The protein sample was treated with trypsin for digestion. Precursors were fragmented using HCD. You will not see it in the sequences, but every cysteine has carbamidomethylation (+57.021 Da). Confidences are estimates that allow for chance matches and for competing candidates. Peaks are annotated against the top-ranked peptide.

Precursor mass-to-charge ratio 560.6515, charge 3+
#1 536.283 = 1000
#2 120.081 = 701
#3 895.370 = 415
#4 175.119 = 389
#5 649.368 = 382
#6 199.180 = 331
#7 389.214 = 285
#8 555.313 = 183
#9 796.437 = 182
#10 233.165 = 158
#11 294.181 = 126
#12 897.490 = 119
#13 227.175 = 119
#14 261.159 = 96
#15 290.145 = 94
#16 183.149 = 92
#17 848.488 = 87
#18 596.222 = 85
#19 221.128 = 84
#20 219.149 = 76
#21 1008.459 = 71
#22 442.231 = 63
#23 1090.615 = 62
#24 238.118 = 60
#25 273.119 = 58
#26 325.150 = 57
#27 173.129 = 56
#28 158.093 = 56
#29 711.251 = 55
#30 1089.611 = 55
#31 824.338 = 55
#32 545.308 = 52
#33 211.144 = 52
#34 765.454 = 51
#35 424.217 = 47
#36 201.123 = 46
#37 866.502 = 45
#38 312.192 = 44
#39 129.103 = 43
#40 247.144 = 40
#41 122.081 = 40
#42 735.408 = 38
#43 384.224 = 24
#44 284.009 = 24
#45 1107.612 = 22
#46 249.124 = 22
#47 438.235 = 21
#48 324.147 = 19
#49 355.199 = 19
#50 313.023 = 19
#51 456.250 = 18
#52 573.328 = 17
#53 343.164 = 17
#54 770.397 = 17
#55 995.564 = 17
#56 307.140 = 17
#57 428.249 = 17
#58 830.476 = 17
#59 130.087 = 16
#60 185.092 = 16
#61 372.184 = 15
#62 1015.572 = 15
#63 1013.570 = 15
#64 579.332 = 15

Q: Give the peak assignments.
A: 175.119 -> y1 +R, 290.145 -> y2 +D, 389.214 -> y3 +V, 536.283 -> y4 +F, 649.368 -> y5 +L, 796.437 -> y6 +F, 897.490 -> y7 +T, 1107.612 -> y9 +PL, 201.123 -> b2 +LS, 573.328 -> b6, 158.093 -> y1-NH3, 273.119 -> y2-NH3, 372.184 -> y3-NH3, 1089.611 -> y9-H2O, 545.308 -> y9-H2O 2+, 355.199 -> b4-H2O, 456.250 -> b5-H2O, 555.313 -> b6-H2O, 765.454 -> b8-H2O, 866.502 -> b9-H2O, 1013.570 -> b10-H2O, 173.129 -> a2, 183.149 -> PL-CO internal, 211.144 -> PL internal, 219.149 -> FV-CO internal, 221.128 -> TF-CO internal, 233.165 -> FL-CO internal, 247.144 -> FV internal, 249.124 -> TF internal, 261.159 -> FL internal, 294.181 -> PLT-H2O internal, 312.192 -> PLT internal, 120.081 -> imm(F), 1090.615 -> y9-H2O 13C

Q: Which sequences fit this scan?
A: LSATTVPLTFLFVDR (firm)